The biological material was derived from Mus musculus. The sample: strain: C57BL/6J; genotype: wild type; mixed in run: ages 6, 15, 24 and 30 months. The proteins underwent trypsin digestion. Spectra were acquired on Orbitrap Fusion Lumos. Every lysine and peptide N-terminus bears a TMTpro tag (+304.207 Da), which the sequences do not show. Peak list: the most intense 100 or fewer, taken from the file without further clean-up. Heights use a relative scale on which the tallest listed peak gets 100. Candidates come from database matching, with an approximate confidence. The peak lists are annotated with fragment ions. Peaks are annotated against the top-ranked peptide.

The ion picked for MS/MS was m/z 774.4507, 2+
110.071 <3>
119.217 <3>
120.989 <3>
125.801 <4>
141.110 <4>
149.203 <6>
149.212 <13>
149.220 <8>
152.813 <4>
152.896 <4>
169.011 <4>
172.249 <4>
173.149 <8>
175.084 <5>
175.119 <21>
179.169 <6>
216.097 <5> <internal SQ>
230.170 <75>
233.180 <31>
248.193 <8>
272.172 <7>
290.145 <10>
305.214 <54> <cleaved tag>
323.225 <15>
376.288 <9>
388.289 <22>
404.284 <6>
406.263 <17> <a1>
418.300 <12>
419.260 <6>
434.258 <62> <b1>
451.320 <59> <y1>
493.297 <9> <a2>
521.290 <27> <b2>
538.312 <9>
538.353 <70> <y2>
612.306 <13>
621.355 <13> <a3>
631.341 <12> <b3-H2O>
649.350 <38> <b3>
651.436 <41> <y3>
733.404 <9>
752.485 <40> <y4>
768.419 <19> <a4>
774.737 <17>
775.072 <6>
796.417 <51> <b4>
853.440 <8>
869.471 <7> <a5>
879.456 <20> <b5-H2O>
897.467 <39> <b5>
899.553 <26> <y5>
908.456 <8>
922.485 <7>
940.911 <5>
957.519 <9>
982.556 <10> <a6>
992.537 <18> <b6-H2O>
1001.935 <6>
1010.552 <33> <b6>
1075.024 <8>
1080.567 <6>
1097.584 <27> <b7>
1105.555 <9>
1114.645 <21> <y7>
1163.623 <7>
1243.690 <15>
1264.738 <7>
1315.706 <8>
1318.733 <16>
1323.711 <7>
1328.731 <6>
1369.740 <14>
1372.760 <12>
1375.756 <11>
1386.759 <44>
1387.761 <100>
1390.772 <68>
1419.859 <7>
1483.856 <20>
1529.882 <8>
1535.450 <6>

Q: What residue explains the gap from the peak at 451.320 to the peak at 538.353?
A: The two peaks differ by 87.033; this matches serine (S), residue mass 87.032.

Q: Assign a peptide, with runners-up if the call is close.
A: ESQFTLSK (very strong)

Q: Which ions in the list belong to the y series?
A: y1, y2, y3, y4, y5 and y7.

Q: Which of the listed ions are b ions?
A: b1, b2, b3, b4, b5, b6 and b7.

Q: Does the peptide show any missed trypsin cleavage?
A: The peptide contains none.